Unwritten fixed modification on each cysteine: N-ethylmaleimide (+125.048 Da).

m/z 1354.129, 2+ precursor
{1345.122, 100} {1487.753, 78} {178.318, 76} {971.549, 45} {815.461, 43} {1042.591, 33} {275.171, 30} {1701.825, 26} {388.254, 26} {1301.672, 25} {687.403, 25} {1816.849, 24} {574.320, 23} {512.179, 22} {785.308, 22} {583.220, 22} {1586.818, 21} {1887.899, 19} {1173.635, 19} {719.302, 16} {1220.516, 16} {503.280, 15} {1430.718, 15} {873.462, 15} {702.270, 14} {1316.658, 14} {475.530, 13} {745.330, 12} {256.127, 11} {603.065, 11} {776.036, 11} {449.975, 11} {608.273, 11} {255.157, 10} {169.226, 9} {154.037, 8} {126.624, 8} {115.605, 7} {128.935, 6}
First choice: QGEMTATTADDVGEQMAGVQLADIGAK
Certainty: 0.99
Not ruled out: none close
Mods: none; Molecular formula: C110H183N31O44S2; Bond coverage: 17 of 26; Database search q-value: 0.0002; Stretches of unproven order: Q1-T7, G18-V19, G25-K27
Identified fragments: 1345.12 [p-H2O++], 1487.75 [y15+], 971.55 [y10+], 815.46 [y8+], 1042.59 [y11+], 275.17 [y3+], 1701.83 [y17+], 388.25 [y4+], 1301.67 [y13+], 687.40 [y7+], 1816.85 [y18+], 574.32 [y6+], 1586.82 [y16+], 1887.90 [y19+], 1173.64 [y12+], 719.30 [b7+], 1220.52 [b12+], 503.28 [y5+], 1430.72 [y14+], 702.27 [b7-NH3+]

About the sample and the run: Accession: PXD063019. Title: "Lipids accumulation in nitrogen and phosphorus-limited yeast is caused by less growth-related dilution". Species in the dataset: Yarrowia lipolytica and Rhodotorula toruloides. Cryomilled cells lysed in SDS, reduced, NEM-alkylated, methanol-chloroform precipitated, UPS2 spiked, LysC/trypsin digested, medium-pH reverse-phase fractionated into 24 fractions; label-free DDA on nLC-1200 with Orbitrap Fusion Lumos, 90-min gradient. Recorded for this sample: strain: IFO0880; material: cells; method: label-free data-dependent acquisition, Orbitrap Fusion Lumos. For digestion, trypsin was used. Which fragmentation method? HCD.